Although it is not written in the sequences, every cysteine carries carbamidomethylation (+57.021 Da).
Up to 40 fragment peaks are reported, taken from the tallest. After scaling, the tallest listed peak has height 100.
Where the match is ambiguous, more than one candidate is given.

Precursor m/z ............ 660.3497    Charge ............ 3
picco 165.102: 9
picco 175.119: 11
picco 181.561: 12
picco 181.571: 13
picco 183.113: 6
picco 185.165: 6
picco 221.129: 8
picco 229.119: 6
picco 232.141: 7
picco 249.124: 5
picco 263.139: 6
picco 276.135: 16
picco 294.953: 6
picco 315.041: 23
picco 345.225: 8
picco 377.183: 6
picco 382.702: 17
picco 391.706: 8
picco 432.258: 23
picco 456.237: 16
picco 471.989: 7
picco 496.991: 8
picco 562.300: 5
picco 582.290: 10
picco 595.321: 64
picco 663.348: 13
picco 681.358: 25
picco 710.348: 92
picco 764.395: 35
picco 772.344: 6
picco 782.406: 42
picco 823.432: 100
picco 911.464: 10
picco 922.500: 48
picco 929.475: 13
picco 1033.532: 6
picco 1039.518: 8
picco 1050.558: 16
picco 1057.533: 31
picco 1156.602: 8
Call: TPQGPTVTFQVLDYSLGR
Probability correct: 90%
Also possible: PTQGPTVTFQVLDYSLGR [5%]
The order of two neighbouring residues is in doubt.
Chemical formula: C89H139N23O28; Monoisotopic mass: 1978.0160 Da; Mass error: +5.7 ppm; Cleavages seen: 12 of 17; Stretches of unproven order: T1-T6
Assigned peaks (top candidate): {"175.119": "y1 +R", "232.141": "y2 +G", "345.225": "y3 +L", "432.258": "y4 +S", "595.321": "y5 +Y", "710.348": "y6 +D", "823.432": "y7 +L", "922.500": "y8 +V", "1050.558": "y9 +Q", "582.290": "b6", "681.358": "b7 +V", "782.406": "b8 +T", "929.475": "b9 +F", "1057.533": "b10 +Q", "1156.602": "b11 +V", "1033.532": "y9-17", "663.348": "b7-18", "764.395": "b8-18", "911.464": "b9-18", "1039.518": "b10-18", "221.129": "internal TF-28", "229.119": "internal LD", "249.124": "internal TF", "276.135": "internal FQ", "377.183": "internal TFQ"}

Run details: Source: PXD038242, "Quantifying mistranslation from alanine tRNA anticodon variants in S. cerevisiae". Derived from Saccharomyces cerevisiae. Experimental condition: material: cells; medium: medium lacking leucine and uracil. Cleaved with trypsin. Data were collected with HCD fragmentation on Orbitrap Eclipse.